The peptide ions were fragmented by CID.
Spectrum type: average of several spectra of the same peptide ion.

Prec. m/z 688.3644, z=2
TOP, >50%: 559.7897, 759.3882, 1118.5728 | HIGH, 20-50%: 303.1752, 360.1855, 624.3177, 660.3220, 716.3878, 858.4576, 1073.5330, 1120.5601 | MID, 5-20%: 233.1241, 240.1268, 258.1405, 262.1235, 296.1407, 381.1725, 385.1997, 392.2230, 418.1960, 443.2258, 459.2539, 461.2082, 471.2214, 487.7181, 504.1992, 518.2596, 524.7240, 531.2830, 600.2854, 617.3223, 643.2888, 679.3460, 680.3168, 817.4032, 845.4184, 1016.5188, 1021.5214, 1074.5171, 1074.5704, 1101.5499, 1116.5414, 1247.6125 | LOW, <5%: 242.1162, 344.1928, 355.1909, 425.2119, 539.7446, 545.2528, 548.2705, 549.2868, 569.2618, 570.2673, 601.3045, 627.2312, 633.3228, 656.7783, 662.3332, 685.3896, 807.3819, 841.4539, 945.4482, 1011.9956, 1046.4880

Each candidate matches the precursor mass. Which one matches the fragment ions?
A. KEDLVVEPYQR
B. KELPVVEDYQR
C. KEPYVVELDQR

C fits best.

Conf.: almost certain
Fragment ions:
- 1118.5728: y9
- 559.7897: y9²⁺
- 759.3882: y6
- 858.4576: y7
- 303.1752: y2
- 1073.5330: b9
- 660.3220: y5
- 360.1855: int. PYV
- 716.3878: b6
- 624.3177: y10²⁺
- 1021.5214: y8
- 240.1268: b2-H2O
- 617.3223: b5
- 1247.6125: y10
- 459.2539: int. PYVV
- 531.2830: y4
- 418.1960: y3
- 600.2854: b5-NH3
- 845.4184: b7
- 518.2596: b4
- 1101.5499: y9-NH3
- 679.3460: parent-H2O²⁺
- 258.1405: b2
- 643.2888: y5-NH3
- 601.3045: b10²⁺
- 355.1909: b3